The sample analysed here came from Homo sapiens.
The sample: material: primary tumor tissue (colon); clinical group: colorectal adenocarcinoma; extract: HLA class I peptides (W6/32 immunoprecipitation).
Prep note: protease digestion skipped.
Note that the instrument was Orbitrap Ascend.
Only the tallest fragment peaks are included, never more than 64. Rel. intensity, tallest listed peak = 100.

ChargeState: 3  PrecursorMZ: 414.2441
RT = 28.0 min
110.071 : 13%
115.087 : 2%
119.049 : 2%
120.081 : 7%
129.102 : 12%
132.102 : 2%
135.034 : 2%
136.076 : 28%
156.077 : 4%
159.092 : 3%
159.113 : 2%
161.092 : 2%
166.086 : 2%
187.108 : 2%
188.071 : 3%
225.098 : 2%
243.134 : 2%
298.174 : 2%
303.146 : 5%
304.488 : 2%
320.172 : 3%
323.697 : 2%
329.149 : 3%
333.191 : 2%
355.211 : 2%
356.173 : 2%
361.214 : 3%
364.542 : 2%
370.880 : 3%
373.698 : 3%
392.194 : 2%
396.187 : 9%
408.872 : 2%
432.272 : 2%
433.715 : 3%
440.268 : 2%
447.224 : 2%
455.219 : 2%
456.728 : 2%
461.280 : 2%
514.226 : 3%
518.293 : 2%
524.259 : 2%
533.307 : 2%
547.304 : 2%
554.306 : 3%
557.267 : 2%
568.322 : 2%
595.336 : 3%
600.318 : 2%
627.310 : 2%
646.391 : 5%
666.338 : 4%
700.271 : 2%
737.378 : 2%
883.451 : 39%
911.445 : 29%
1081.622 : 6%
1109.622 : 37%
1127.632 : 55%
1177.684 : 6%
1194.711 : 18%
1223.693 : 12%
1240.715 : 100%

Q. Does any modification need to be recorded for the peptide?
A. No.

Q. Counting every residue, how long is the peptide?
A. It contains 9 residues.

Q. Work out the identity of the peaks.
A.
132.102	y1
518.293	y4
646.391	y5
323.697	y5^2
461.280	y7^2
320.172	b2
595.336	b4
298.174	b4^2
440.268	b6^2
1109.622	b8
243.134	y2-H2O
303.146	b2-NH3
1081.622	a8
1240.715	p
432.272	internal RFK
120.081	imm. F
136.076	imm. Y

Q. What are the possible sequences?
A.
#1 YRFKKRTEL (firm, 99%)